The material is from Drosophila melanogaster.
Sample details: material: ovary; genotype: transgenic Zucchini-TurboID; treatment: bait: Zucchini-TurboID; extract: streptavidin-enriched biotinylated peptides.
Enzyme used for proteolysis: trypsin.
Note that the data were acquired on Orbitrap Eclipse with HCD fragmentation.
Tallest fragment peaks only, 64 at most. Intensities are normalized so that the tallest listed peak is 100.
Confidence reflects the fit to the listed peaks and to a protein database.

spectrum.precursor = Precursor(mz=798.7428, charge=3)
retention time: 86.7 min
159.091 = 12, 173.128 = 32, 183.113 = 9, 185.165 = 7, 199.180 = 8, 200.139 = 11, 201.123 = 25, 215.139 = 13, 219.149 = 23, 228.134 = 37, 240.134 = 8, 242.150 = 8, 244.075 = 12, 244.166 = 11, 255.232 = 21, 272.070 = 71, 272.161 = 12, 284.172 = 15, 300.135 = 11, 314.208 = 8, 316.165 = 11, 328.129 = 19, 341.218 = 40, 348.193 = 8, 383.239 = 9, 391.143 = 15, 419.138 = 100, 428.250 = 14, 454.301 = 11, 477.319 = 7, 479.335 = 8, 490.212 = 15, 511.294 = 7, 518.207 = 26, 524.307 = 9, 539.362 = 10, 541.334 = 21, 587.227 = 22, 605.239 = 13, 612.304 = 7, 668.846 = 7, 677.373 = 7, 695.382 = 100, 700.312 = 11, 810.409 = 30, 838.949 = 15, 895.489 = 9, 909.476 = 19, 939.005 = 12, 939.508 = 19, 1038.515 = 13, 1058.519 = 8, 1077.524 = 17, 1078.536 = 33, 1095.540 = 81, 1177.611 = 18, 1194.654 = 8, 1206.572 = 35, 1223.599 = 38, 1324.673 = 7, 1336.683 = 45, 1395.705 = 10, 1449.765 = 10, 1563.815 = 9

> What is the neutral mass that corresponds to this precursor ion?
The expression (m/z − 1.00728) × 3 evaluates to 2393.207 Da.

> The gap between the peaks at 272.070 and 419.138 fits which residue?
The residue matching the gap of 147.068 is phenylalanine (F), residue mass 147.068.

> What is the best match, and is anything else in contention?
[Gln->pyro-Glu]-QC[Carbamidomethyl]FVSILNIIQGEVDPSQVHK
Probability correct: 0.99

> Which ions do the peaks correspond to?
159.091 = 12 unassigned, 173.128 = 32 int(SI-CO), 183.113 = 9 int(SI-H2O), 185.165 = 7 unassigned, 199.180 = 8 unassigned, 200.139 = 11 int(LN-CO), 201.123 = 25 int(SI), 215.139 = 13 unassigned, 219.149 = 23 unassigned, 228.134 = 37 int(LN), 240.134 = 8 unassigned, 242.150 = 8 int(IQ), 244.075 = 12 a2, 244.166 = 11 unassigned, 255.232 = 21 unassigned, 272.070 = 71 b2, 272.161 = 12 unassigned, 284.172 = 15 y2, 300.135 = 11 unassigned, 314.208 = 8 int(SIL), 316.165 = 11 unassigned, 328.129 = 19 unassigned, 341.218 = 40 int(ILN), 348.193 = 8 y6^2, 383.239 = 9 y3, 391.143 = 15 a3, 419.138 = 100 b3, 428.250 = 14 int(SILN), 454.301 = 11 int(ILNI), 477.319 = 7 unassigned, 479.335 = 8 unassigned, 490.212 = 15 a4, 511.294 = 7 y4, 518.207 = 26 b4, 524.307 = 9 unassigned, 539.362 = 10 unassigned, 541.334 = 21 unassigned, 587.227 = 22 b5-H2O, 605.239 = 13 b5, 612.304 = 7 y11^2, 668.846 = 7 y12^2, 677.373 = 7 y6-H2O, 695.382 = 100 y6, 700.312 = 11 b6-H2O, 810.409 = 30 y7, 838.949 = 15 y15^2, 895.489 = 9 y16^2, 909.476 = 19 y8, 939.005 = 12 y17^2, 939.508 = 19 y17^2 13C, 1038.515 = 13 y9, 1058.519 = 8 unassigned, 1077.524 = 17 y10-H2O, 1078.536 = 33 unassigned, 1095.540 = 81 y10, 1177.611 = 18 unassigned, 1194.654 = 8 unassigned, 1206.572 = 35 y11-NH3, 1223.599 = 38 y11, 1324.673 = 7 unassigned, 1336.683 = 45 y12, 1395.705 = 10 unassigned, 1449.765 = 10 y13, 1563.815 = 9 y14

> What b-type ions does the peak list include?
b2, b3, b4 and b5.